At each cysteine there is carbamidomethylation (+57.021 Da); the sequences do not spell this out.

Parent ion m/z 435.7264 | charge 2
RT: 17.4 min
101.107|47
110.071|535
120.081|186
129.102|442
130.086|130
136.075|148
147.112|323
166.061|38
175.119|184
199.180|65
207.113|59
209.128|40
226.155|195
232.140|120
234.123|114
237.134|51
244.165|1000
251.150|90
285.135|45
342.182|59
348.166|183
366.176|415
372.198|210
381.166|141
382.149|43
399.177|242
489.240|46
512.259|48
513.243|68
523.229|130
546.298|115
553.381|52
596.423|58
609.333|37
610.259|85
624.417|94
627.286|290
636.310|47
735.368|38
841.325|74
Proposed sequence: NFHLDPK - 0.99
Modifications: none | Elemental formula: C40H59N11O11 | Mass error: -1.5 ppm | Cleavages seen: 5 of 6 | Taxon: Homo sapiens | Precursor neutral mass: 869.438 Da | Residues the ladder does not order: N1-F2
Marked peaks:
147.112 → y1
244.165 → y2
609.333 → y5
399.177 → b3
512.259 → b4
627.286 → b5
129.102 → y1-H2O
130.086 → y1-NH3
226.155 → y2-H2O
381.166 → b3-H2O
382.149 → b3-NH3
610.259 → b5-NH3
234.123 → a2
251.150 → internal HL
285.135 → internal FH
366.176 → internal HLD
513.243 → internal FHLD
101.107 → immonium K
110.071 → immonium H
120.081 → immonium F

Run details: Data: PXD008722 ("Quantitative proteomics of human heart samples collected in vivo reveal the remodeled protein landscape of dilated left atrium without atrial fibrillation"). Taxon: Homo sapiens. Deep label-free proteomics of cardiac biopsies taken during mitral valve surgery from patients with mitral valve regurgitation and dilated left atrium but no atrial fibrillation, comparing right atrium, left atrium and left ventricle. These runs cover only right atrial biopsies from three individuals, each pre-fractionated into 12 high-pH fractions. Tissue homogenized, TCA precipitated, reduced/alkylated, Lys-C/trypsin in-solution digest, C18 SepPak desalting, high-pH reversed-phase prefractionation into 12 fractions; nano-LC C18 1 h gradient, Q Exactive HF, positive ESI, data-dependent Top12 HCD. The sample: material: right atrium biopsy; clinical group: mitral valve regurgitation; fraction: 12. Protease for the digest: trypsin. The technique used to fragment the peptides was HCD.